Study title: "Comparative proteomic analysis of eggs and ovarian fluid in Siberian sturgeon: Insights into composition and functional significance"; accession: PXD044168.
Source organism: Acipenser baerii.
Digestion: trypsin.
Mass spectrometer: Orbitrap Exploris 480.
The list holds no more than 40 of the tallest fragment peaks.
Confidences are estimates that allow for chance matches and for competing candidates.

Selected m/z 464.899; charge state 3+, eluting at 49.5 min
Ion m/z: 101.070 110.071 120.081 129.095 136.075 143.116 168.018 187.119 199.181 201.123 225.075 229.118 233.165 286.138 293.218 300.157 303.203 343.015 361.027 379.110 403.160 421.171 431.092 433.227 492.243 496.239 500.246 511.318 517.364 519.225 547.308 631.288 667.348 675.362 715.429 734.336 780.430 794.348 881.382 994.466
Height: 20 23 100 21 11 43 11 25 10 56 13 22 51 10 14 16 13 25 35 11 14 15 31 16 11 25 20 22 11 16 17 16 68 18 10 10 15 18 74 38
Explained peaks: 110.071 is immonium H, 136.075 is immonium Y, 143.116 is a2, 286.138 is b3, 300.157 is internal ADL, 500.246 is y4, 631.288 is y5, 794.348 is y6, 881.382 is y7, 994.466 is y8
Peptide call: VADLLSYMHSKE
Probability: 99%
Mods: none | Elemental formula: C61H97N15O20S | Calculated mass: 1391.6755 Da | Matched intensity: 27% | Bond coverage: 6 of 11 | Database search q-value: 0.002 | From protein: Glyceraldehyde-3-phosphate dehydrogenase (gapdh-2, A0AAD8CQR7)